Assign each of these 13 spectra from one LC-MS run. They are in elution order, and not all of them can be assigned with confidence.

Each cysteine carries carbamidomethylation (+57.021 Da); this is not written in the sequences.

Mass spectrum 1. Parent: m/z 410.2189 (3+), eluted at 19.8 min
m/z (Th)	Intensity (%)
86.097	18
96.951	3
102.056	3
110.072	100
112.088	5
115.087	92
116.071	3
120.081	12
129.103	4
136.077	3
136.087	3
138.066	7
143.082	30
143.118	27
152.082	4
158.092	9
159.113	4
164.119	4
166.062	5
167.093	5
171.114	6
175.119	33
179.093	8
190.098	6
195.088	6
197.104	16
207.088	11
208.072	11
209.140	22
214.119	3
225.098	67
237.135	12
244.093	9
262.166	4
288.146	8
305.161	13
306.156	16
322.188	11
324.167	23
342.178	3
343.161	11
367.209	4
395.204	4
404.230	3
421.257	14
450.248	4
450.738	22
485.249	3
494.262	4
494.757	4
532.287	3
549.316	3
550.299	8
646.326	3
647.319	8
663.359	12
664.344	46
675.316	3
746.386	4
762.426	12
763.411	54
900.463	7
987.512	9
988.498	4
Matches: {"AAVSHVNQ[+0.9840]VFR": "75%", "AAVSHVN[+0.9840]QVFR": "25%"}
What each peak is under the best match: 110.07 imm. H; 112.09 imm. R-17; 115.09 a2; 120.08 imm. F; 143.08 b2; 143.12 AV-28 internal; 158.09 y1-17; 171.11 AV internal; 175.12 y1; 197.10 SH-28 internal; 207.09 SH-18 internal; 209.14 HV-28 internal; 214.12 VN internal; 225.10 SH internal; 237.14 HV internal; 244.09 NQ[+0.9840] internal; 305.16 y2-17; 306.16 VSH-18 internal; 322.19 y2; 324.17 VSH internal; 343.16 VNQ[+0.9840] internal; 395.20 AVSH internal; 404.23 y3-17; 421.26 y3; 450.74 y7^2; 485.25 y8-18^2; 532.29 y4-18; 550.30 y4; 647.32 y5-17; 664.34 y5; 746.39 y6-17; 763.41 y6; 900.46 y7; 987.51 y8

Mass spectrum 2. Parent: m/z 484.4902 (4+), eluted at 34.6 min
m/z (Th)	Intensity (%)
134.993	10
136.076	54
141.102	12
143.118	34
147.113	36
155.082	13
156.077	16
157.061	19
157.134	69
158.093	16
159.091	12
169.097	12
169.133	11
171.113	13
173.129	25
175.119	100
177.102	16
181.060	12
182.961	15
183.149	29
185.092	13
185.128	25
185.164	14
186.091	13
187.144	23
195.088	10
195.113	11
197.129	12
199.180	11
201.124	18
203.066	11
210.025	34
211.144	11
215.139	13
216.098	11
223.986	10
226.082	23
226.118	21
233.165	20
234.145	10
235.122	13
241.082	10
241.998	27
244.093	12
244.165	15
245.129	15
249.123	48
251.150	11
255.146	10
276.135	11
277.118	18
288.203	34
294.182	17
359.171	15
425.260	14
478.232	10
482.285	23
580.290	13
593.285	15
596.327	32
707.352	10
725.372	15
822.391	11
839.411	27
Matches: {"SN[+0.9840]KFQTLFENENGHIR": "95%"}
What each peak is: 158.09 y1-17; 175.12 y1; 203.07 b2; 288.20 y2; 425.26 y3; 478.23 b4; 482.29 y4; 596.33 y5; 707.35 y6-18; 725.37 y6; 822.39 y7-17; 839.41 y7

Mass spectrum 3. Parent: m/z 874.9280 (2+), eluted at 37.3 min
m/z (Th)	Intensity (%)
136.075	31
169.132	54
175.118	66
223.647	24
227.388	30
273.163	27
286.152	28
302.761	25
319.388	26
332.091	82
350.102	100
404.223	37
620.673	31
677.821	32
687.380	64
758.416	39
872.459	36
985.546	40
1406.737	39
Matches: {"DSM[+15.9949]ITEALNAPVSTQR": "90%"}
What each peak is: 175.12 y1; 286.15 y2-17; 332.09 b3-18; 350.10 b3; 404.22 y3; 687.38 y6; 758.42 y7; 872.46 y8; 985.55 y9

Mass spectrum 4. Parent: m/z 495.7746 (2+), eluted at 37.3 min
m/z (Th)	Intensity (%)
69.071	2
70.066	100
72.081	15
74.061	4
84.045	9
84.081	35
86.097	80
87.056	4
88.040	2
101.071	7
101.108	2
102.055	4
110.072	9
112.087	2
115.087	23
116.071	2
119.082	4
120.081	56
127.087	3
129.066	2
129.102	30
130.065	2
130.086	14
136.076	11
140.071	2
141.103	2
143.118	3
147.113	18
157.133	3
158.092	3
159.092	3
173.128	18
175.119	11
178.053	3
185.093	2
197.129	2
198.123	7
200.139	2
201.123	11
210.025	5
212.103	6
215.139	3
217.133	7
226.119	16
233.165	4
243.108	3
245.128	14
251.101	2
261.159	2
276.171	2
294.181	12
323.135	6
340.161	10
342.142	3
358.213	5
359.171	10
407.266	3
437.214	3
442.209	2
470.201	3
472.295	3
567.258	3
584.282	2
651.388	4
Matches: {"PQNPFIFK": "99%"}
What each peak is: 70.07 imm. P; 84.05 imm. Q-17; 84.08 imm. K-17; 86.10 imm. L/I; 87.06 imm. N; 101.07 imm. Q; 101.11 imm. K; 120.08 imm. F; 129.10 y1-18; 130.09 y1-17; 147.11 y1; 198.12 a2; 212.10 NP internal; 217.13 PF-28 internal; 226.12 b2; 233.17 FI-28 internal; 243.11 QN internal; 245.13 PF internal; 261.16 FI internal; 276.17 y2-18; 294.18 y2; 323.14 b3-17; 340.16 b3; 358.21 PFI internal; 359.17 NPF internal; 407.27 y3; 437.21 b4; 567.26 b5-17; 584.28 b5; 651.39 y5

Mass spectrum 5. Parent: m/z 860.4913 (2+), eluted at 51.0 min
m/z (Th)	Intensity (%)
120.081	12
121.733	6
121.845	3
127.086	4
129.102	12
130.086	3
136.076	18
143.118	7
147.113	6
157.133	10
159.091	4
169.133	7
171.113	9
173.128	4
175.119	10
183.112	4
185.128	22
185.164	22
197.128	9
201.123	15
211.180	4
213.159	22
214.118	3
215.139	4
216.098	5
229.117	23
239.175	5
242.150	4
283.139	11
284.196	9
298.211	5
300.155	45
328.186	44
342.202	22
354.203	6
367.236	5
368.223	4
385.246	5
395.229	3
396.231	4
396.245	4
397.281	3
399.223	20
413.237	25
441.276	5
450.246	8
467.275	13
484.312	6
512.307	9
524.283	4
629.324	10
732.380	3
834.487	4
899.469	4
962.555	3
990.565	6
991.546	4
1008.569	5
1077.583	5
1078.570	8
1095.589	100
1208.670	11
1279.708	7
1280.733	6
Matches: {"VLDLAIPVNRPGQLQS": "30%", "VLDLAIPVNRPGQIQS": "30%", "VLDLALPVNRPGQLQS": "30%"}
What each peak is under the best match: 185.16 a2; 213.16 b2; 216.10 y2-18; 283.14 PGQ internal; 298.21 LAI internal; 300.16 DLA internal; 328.19 b3; 342.20 LDL internal; 413.24 LDLA internal; 467.28 PVNR internal; 484.31 a5; 512.31 b5; 524.28 PGQLQ internal; 629.32 y6; 899.47 y8; 1077.58 y10-18; 1078.57 y10-17; 1095.59 y10; 1208.67 y11; 1279.71 y12

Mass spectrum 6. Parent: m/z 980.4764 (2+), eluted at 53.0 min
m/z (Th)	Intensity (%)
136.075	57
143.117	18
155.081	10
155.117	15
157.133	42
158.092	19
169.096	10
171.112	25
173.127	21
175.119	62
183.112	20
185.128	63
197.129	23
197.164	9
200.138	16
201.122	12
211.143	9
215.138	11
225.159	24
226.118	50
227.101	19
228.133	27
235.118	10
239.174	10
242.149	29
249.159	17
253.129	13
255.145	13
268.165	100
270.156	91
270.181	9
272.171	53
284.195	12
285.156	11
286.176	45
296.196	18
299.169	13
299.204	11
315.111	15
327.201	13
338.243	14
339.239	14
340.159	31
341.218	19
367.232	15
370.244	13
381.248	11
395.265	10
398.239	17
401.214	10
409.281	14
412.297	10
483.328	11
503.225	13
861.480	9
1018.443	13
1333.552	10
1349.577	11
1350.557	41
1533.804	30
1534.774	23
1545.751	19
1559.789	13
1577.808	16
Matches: {"GVLGLAVP[+15.9949]GCPETYEEPR": "35%", "GVLGLAVPGCP[+15.9949]ETYEEPR": "5%"}
What each peak is under the best match: 136.08 imm. Y; 158.09 y1-17; 175.12 y1; 242.15 GLA internal; 255.15 y2-17; 270.18 b3; 272.17 y2; 284.20 LGL internal; 315.11 GCP internal; 327.20 b4; 341.22 GLAV internal; 401.21 y3; 1350.56 y11

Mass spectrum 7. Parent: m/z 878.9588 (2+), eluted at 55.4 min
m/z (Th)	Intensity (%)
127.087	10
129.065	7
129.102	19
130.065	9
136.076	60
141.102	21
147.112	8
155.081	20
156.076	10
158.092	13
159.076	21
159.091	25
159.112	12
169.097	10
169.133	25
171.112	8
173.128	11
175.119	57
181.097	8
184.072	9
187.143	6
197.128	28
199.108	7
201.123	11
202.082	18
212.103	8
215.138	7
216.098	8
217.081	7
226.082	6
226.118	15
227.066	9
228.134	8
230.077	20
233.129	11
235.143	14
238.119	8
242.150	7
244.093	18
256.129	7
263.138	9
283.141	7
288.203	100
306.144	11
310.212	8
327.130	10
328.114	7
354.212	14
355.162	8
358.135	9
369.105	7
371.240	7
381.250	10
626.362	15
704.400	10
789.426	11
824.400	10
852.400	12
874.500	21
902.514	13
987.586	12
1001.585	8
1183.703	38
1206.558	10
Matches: {"NDQDTPVIAVSLTDIR": "99%"}
What each peak is: 158.09 y1-17; 175.12 y1; 202.08 a2; 230.08 b2; 288.20 y2; 310.21 PVI internal; 358.14 b3; 381.25 PVIA internal; 704.40 y6; 874.50 y8; 987.59 y9; 1183.70 y11

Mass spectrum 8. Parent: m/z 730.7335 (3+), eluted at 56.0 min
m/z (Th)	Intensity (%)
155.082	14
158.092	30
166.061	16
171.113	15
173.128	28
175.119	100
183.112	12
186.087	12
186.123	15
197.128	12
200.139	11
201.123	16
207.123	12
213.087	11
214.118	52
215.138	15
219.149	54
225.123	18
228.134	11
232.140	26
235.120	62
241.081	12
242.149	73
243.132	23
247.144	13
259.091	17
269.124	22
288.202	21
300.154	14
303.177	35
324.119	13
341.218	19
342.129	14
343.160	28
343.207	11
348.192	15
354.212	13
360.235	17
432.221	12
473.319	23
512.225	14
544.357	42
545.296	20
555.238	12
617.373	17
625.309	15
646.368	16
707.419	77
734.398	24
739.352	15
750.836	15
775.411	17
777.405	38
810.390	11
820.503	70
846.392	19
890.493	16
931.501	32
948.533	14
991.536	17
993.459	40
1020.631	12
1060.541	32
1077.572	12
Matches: {"FVPHYNLNANSIIYALKGR": "50%", "FVPHYNLNANSILYALKGR": "50%"}
What each peak is under the best match: 158.09 y1-17; 175.12 y1; 219.15 a2; 232.14 y2; 247.14 b2; 343.21 y3-17; 348.19 IYA internal; 354.21 y6^2; 360.24 y3; 473.32 y4; 512.23 PHYN internal; 544.36 y5; 625.31 PHYNL internal; 707.42 y6; 739.35 PHYNLN internal; 820.50 y7

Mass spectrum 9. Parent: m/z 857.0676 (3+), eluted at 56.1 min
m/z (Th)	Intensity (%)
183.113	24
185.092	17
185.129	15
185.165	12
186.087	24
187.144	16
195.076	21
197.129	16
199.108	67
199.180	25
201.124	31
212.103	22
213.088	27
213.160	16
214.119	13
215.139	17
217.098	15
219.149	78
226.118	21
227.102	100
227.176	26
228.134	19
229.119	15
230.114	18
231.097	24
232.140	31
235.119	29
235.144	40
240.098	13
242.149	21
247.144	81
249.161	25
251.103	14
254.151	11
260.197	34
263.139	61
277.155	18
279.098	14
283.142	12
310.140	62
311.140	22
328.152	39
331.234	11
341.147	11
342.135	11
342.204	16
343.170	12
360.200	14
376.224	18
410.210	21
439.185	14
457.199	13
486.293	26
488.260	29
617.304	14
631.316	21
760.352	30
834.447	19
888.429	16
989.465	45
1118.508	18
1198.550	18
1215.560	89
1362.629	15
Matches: {"VFYLGGNPETEFPETQEE[+14.0157]QQGR": "55%", "VFYLGGNPETEFPETQE[+14.0157]EQQGR": "35%"}
What each peak is under the best match: 219.15 a2; 228.13 LGG internal; 232.14 y2; 247.14 b2; 310.14 PET-18 internal; 328.15 PET internal; 341.15 NPE internal; 343.17 y3-17; 360.20 y3; 410.21 b3; 488.26 y4; 631.32 y5; 760.35 y6; 989.47 y8; 1118.51 y9; 1215.56 y10; 1362.63 y11

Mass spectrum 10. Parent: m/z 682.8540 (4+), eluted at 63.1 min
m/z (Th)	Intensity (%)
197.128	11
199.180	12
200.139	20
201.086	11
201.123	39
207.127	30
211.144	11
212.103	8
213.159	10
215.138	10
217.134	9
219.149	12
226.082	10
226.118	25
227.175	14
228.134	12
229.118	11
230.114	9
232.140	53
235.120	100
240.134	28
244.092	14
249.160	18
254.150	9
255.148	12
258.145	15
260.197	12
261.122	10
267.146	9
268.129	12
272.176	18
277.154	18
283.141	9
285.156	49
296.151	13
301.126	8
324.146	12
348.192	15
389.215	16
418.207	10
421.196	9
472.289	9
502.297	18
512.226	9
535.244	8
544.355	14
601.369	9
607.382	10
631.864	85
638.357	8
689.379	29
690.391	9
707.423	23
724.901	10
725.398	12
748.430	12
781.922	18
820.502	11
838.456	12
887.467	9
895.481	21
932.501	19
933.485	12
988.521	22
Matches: {"NGIYAPHWNINAN[+0.9840]SLLYVIRGEGR": "90%"}
What each peak is: 226.08 GEG-18 internal; 232.14 y2; 244.09 GEG internal; 267.15 b3-18; 268.13 b3-17; 285.16 b3; 348.19 IYA internal; 418.21 y4; 421.20 PHW internal; 535.24 PHWN internal; 631.86 y11^2; 689.38 y12^2; 724.90 y13^2; 725.40 y13^2 isotope; 781.92 y14^2; 838.46 y15^2; 895.48 y16^2; 932.50 y8-17; 988.52 y17^2

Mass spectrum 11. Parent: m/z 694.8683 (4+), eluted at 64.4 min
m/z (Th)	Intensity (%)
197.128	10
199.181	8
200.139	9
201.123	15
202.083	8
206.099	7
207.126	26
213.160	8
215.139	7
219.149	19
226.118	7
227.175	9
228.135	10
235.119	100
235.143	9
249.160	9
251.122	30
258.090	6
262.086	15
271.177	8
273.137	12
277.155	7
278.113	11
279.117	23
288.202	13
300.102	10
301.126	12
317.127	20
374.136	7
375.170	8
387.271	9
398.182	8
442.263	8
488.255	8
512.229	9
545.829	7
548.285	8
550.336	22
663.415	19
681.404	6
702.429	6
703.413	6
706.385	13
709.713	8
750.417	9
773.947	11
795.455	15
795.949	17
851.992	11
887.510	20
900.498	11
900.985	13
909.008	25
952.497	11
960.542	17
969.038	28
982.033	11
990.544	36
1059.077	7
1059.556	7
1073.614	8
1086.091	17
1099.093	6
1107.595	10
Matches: {"NAMFVPHYNLNANSIIYALK[+43.0058]GRAR": "20%", "NAMFVPHYNLNANSILYALK[+43.0058]GRAR": "20%"}
What each peak is under the best match: 300.10 b3-17; 317.13 b3; 398.18 PHY internal; 512.23 PHYN internal; 545.83 y9^2; 706.39 y18^3; 795.46 y14^2; 795.95 y14^2 isotope; 851.99 y15^2; 900.50 y16-17^2; 909.01 y16^2; 960.54 y8-17; 982.03 y17-17^2; 990.54 y17^2; 1059.08 y18^2; 1073.61 y9-17; 1099.09 y19-17^2; 1107.60 y19^2

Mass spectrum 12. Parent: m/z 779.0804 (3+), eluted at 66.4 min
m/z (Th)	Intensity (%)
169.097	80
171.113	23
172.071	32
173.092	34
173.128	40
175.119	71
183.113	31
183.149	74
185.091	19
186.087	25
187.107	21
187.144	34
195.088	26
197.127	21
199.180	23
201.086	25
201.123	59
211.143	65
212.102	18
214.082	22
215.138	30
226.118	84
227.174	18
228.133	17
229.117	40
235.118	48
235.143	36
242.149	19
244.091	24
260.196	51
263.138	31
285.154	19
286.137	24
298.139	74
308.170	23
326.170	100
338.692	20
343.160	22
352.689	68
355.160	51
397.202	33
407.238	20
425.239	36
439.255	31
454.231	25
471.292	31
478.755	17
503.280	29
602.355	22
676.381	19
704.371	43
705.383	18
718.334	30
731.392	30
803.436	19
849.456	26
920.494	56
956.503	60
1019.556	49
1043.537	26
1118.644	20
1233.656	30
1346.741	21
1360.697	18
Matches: {"ATPAEVLGHVFGLSPQEVNELK": "90%"}
What each peak is: 173.09 b2; 242.15 a3; 260.20 y2; 478.76 y8^2; 503.28 y4; 602.36 y5; 731.39 y6; 956.50 y8; 1043.54 y9; 1360.70 y12

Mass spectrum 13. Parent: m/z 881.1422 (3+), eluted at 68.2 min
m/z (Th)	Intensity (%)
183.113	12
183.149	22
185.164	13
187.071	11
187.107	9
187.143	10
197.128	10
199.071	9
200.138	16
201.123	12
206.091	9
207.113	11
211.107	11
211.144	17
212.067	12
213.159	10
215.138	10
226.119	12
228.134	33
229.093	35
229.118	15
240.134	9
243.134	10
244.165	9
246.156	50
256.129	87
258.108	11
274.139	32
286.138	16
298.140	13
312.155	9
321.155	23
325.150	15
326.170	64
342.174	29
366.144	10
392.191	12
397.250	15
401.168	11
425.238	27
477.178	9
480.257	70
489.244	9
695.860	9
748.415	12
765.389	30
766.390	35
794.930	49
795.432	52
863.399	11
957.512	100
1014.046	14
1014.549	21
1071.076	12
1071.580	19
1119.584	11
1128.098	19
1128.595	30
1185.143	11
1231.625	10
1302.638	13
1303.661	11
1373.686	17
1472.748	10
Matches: {"SSVINNLPLDVVAATFNLQRNEAR": "90%"}
What each peak is: 246.16 y2; 256.13 b3-18; 274.14 b3; 326.17 PLD internal; 342.17 INN internal; 425.24 PLDV internal; 489.24 y4; 695.86 y12^2; 794.93 y14^2; 795.43 y14^2 isotope; 957.51 y17^2; 1014.05 y18^2; 1014.55 y18^2 isotope; 1071.08 y19^2; 1071.58 y19^2 isotope; 1119.58 y20-17^2; 1128.10 y20^2; 1128.60 y20^2 isotope; 1231.63 y10-17; 1373.69 y12-17; 1472.75 y13-17

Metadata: Proteolytic enzyme: trypsin. Fragmentation used: HCD.